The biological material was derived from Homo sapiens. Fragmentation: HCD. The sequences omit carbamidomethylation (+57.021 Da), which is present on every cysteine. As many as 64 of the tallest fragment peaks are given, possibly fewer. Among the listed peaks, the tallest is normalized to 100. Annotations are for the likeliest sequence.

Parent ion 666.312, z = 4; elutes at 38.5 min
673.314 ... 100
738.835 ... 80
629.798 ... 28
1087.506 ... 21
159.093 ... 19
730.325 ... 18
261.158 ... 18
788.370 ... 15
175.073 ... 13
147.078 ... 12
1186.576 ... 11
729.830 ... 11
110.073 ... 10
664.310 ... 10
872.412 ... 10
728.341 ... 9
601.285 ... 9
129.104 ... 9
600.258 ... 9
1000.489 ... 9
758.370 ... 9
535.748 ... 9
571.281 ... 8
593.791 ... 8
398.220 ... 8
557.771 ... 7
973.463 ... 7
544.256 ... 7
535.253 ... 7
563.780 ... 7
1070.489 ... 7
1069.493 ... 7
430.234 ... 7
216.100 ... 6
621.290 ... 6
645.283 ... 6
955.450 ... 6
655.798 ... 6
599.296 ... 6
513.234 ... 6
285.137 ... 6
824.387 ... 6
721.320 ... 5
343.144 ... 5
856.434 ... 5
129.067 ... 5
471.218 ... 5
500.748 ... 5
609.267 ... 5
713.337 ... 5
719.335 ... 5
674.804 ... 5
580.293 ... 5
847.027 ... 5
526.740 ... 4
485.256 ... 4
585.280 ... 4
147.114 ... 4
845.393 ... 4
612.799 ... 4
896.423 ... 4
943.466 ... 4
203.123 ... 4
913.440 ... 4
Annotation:
147.114,y(1)
261.158,y(2)
398.220,y(3)
485.256,y(4)
599.296,y(5)
728.341,y(6)
856.434,y(7)
943.466,y(8)
1000.489,y(9)
500.748,y(9)++
557.771,y(10)++
601.285,y(11)++
629.798,y(12)++
673.314,y(13)++
738.835,y(14)++
788.370,y(15)++
845.393,y(16)++
175.073,b(2)
645.283,b(5)
758.370,b(6)
872.412,b(7)
973.463,b(8)
1087.506,b(9)
544.256,b(9)++
1186.576,b(10)
593.791,b(10)++
129.104,y(1)-H2O
621.290,y(12)-NH3++
664.310,y(13)-H2O++
729.830,y(14)-H2O++
730.325,y(14)-NH3++
343.144,b(3)-H2O
955.450,b(8)-H2O
1069.493,b(9)-H2O
1070.489,b(9)-NH3
535.253,b(9)-H2O++
535.748,b(9)-NH3++
585.280,b(10)-NH3++
147.078,a(2)
216.100,int. NT
285.137,int. FH
471.218,int. WFH
110.073,imm H
159.093,imm W
Top candidate: SSWFHLNTNVMSGSNGSKENSHNK
P(correct): 0.99
Not ruled out: none close
Bonds covered: 20 of 23 | Source protein: ADP-ribose pyrophosphatase, mitochondrial (NUDT9, Q9BW91) | Position in protein: 41-64 | Protein's organism: Homo sapiens | Neutral mass: 2661.219 Da | Order not fixed by the main ion series: W3-H5